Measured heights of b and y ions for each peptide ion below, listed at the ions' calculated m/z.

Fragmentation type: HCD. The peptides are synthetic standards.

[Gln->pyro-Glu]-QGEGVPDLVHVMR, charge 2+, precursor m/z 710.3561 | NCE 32
169.061 ... 1.0 "b2"
175.119 ... 5.0 "y1"
298.103 ... 8.0 "b3"
306.159 ... 6.0 "y2"
355.125 ... 55.0 "b4"
377.723 ... 3.0 "y6++"
405.228 ... 6.0 "y3"
435.237 ... 2.0 "y7++"
454.193 ... 8.0 "b5"
483.763 ... 49.0 "y8++"
533.297 ... 1.0 "y9++"
542.287 ... 21.0 "y4"
641.355 ... 9.0 "y5"
754.439 ... 15.0 "y6"
869.466 ... 7.0 "y7"
966.519 ... 100.0 "y8"
1015.484 ... 1.0 "b10"

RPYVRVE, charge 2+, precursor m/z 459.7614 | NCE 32
148.060 ... 16.0 "y1"
247.129 ... 10.0 "y2"
254.161 ... 8.0 "b2"
336.701 ... 45.0 "b5++"
381.711 ... 20.0 "y6++"
386.235 ... 6.0 "b6++"
403.230 ... 4.0 "y3"
417.224 ... 12.0 "b3"
502.298 ... 10.0 "y4"
516.293 ... 16.0 "b4"
665.362 ... 20.0 "y5"
762.414 ... 100.0 "y6"

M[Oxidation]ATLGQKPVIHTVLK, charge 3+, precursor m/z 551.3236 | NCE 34
147.113 ... 54.0 "y1"
219.080 ... 84.0 "b2"
260.197 ... 39.0 "y2"
320.127 ... 21.0 "b3"
355.732 ... 4.0 "y6++"
359.265 ... 12.0 "y3"
405.266 ... 2.0 "y7++"
453.792 ... 42.0 "y8++"
460.313 ... 26.0 "y4"
490.233 ... 4.0 "b5"
517.840 ... 15.0 "y9++"
581.869 ... 2.0 "y10++"
596.829 ... 4.0 "b11++"
597.372 ... 39.0 "y5"
610.380 ... 31.0 "y11++"
666.922 ... 26.0 "y12++"
710.456 ... 31.0 "y6"
717.446 ... 31.0 "y13++"
752.964 ... 14.0 "y14++"
809.524 ... 13.0 "y7"
906.577 ... 100.0 "y8"
1034.672 ... 9.0 "y9"
1219.752 ... 4.0 "y11"

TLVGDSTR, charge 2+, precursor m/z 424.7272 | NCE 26
175.119 ... 2.0 "y1"
215.139 ... 43.0 "b2"
314.207 ... 2.0 "b3"
317.661 ... 4.0 "y6++"
363.199 ... 10.0 "y3"
478.226 ... 5.0 "y4"
535.247 ... 50.0 "y5"
634.315 ... 100.0 "y6"
747.400 ... 2.0 "y7"

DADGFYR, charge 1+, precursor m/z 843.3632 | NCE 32
175.119 ... 22.0 "y1"
187.071 ... 4.0 "b2"
302.098 ... 5.0 "b3"
338.182 ... 5.0 "y2"
359.120 ... 9.0 "b4"
506.188 ... 7.0 "b5"
542.272 ... 100.0 "y4"
657.299 ... 5.0 "y5"
728.336 ... 42.0 "y6"

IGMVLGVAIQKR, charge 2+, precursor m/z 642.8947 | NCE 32
171.113 ... 7.0 "b2"
175.119 ... 13.0 "y1"
302.153 ... 36.0 "b3"
303.214 ... 2.0 "y2"
386.245 ... 5.0 "y7++"
401.222 ... 22.0 "b4"
431.272 ... 6.0 "y3"
442.787 ... 12.0 "y8++"
492.322 ... 10.0 "y9++"
514.306 ... 3.0 "b5"
544.357 ... 11.0 "y4"
557.842 ... 7.0 "y10++"
571.327 ... 3.0 "b6"
586.353 ... 12.0 "y11++"
615.394 ... 30.0 "y5"
670.396 ... 1.0 "b7"
714.462 ... 16.0 "y6"
741.433 ... 2.0 "b8"
771.484 ... 100.0 "y7"
884.568 ... 72.0 "y8"
983.636 ... 16.0 "y9"
1114.677 ... 3.0 "y10"
1171.698 ... 6.0 "y11"

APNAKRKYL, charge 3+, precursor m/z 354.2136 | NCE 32
132.102 ... 21.0 "y1"
169.097 ... 8.0 "b2"
283.140 ... 10.0 "b3"
295.165 ... 15.0 "y2"
354.232 ... 10.0 "y5++"
389.750 ... 35.0 "y6++"
423.260 ... 5.0 "y3"
446.772 ... 92.0 "y7++"
495.298 ... 60.0 "y8++"
579.361 ... 25.0 "y4"
707.456 ... 54.0 "y5"
778.493 ... 67.0 "y6"
892.536 ... 100.0 "y7"

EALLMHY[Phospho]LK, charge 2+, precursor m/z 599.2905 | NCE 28
147.113 ... 31.0 "y1"
201.087 ... 48.0 "b2"
260.197 ... 4.0 "y2"
314.171 ... 48.0 "b3"
320.646 ... 7.0 "y4++"
386.167 ... 7.0 "y5++"
427.255 ... 7.0 "b4"
442.709 ... 21.0 "y6++"
499.251 ... 37.0 "y7++"
503.227 ... 29.0 "y3"
534.769 ... 12.0 "y8++"
640.285 ... 73.0 "y4"
771.326 ... 100.0 "y5"
884.410 ... 66.0 "y6"
938.384 ... 5.0 "b7"
997.494 ... 20.0 "y7"
1051.468 ... 6.0 "b8"

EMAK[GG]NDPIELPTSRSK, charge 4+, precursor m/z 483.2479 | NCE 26
147.113 ... 2.0 "y1"
261.090 ... 3.0 "b2"
338.193 ... 27.0 "y6++"
376.552 ... 53.0 "y10+++"
394.735 ... 10.0 "y7++"
402.171 ... 1.0 "b6++"
414.894 ... 4.0 "y11+++"
459.256 ... 34.0 "y8++"
477.278 ... 4.0 "y4"
515.798 ... 22.0 "y9++"
533.621 ... 3.0 "y13+++"
557.300 ... 9.0 "y14+++"
564.325 ... 100.0 "y10++"
574.265 ... 1.0 "b4"
578.326 ... 5.0 "y5"
600.981 ... 2.0 "y15+++"
621.838 ... 8.0 "y11++"
675.378 ... 39.0 "y6"
678.859 ... 6.0 "y12++"
788.462 ... 5.0 "y7"
803.335 ... 3.0 "b6"
917.505 ... 8.0 "y8"

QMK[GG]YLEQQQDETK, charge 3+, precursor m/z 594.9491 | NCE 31
147.113 ... 24.0 "y1"
248.160 ... 56.0 "y2"
260.106 ... 9.0 "b2"
310.648 ... 10.0 "y5++"
374.677 ... 6.0 "y6++"
377.203 ... 19.0 "y3"
389.699 ... 2.0 "b5++"
438.707 ... 7.0 "y7++"
454.221 ... 5.0 "b6++"
492.230 ... 61.0 "y4"
502.244 ... 11.0 "b3"
559.770 ... 2.0 "y9++"
620.289 ... 100.0 "y5"
665.308 ... 6.0 "b4"
748.347 ... 74.0 "y6"
762.370 ... 30.0 "y11++"
778.392 ... 7.0 "b5"
827.891 ... 4.0 "y12++"
876.406 ... 53.0 "y7"
907.434 ... 10.0 "b6"
1005.448 ... 30.0 "y8"
1035.493 ... 2.0 "b7"
1118.532 ... 9.0 "y9"
1281.596 ... 5.0 "y10"

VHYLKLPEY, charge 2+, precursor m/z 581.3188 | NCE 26
182.081 ... 7.0 "y1"
237.135 ... 100.0 "b2"
311.124 ... 2.0 "y2"
400.198 ... 28.0 "b3"
408.177 ... 46.0 "y3"
426.261 ... 5.0 "b7++"
490.782 ... 28.0 "b8++"
513.282 ... 7.0 "b4"
521.261 ... 13.0 "y4"
531.785 ... 90.0 "y8++"
641.377 ... 5.0 "b5"
649.356 ... 10.0 "y5"
754.461 ... 20.0 "b6"
762.440 ... 18.0 "y6"
851.514 ... 1.0 "b7"
925.503 ... 63.0 "y7"
980.556 ... 4.0 "b8"

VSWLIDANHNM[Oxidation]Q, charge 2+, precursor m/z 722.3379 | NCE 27
147.076 ... 11.0 "y1"
187.108 ... 8.0 "b2"
294.112 ... 4.0 "y2"
373.187 ... 48.0 "b3"
408.155 ... 7.0 "y3"
479.706 ... 2.0 "y8++"
486.271 ... 41.0 "b4"
536.248 ... 3.0 "y9++"
545.214 ... 12.0 "y4"
575.786 ... 1.0 "b10++"
599.355 ... 9.0 "b5"
629.288 ... 19.0 "y10++"
649.303 ... 3.0 "b11++"
659.257 ... 16.0 "y5"
672.804 ... 4.0 "y11++"
714.382 ... 3.0 "b6"
730.294 ... 24.0 "y6"
845.321 ... 95.0 "y7"
958.405 ... 100.0 "y8"
1036.521 ... 2.0 "b9"
1071.489 ... 37.0 "y9"
1150.564 ... 3.0 "b10"
1257.568 ... 7.0 "y10"
1297.599 ... 5.0 "b11"
1344.600 ... 4.0 "y11"